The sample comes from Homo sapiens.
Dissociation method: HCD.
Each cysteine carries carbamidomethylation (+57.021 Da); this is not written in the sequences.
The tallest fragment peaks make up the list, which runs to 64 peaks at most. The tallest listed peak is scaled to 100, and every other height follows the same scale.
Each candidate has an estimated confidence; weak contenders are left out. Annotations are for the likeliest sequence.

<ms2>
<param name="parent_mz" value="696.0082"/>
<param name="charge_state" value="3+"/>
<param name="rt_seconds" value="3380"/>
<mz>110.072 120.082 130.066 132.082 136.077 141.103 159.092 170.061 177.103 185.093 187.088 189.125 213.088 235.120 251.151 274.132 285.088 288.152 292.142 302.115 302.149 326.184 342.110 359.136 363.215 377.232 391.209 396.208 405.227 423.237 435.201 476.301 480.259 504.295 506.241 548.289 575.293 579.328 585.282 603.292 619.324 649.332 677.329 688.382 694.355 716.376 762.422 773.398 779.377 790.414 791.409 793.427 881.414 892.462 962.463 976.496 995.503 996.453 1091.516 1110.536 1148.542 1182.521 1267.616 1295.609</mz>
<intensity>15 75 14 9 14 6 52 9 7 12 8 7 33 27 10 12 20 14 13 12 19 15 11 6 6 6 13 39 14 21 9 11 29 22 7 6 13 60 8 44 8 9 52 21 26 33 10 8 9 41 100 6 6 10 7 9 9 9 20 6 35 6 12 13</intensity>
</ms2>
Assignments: 189.13 [y2], 326.18 [y3], 423.24 [y4], 480.26 [y5], 579.33 [y6], 694.36 [y7], 791.41 [y8], 396.21 [y8²⁺], 995.50 [y10], 1110.54 [y11], 435.20 [b3], 548.29 [b4], 677.33 [b5], 790.41 [b6], 976.50 [b7], 1091.52 [b8], 1148.54 [b9], 1295.61 [b10], 405.23 [y4-H2O], 773.40 [y8-H2O], 649.33 [a5], 762.42 [a6], 1267.62 [a10], 185.09 [PD-CO internal], 213.09 [PD internal], 235.12 [PH internal], 251.15 [HI internal], 292.14 [GPH internal], 302.12 [WD internal], 302.15 [GFP internal], 359.14 [WDG internal], 391.21 [VGPH internal], 603.29 [PDVGPH internal], 110.07 [imm(H)], 120.08 [imm(F)], 136.08 [imm(Y)], 159.09 [imm(W)]
Possible peptides:
1) YDRLEIWDGFPDVGPHIG - 0.99
Mods: none
Elemental formula: C97H136N24O28
Calculated monoisotopic mass: 2084.9956 Da
Precursor mass error: +3.4 ppm
Bonds covered: 14 of 17
Organism: Homo sapiens
Observed mass: 2085.003 Da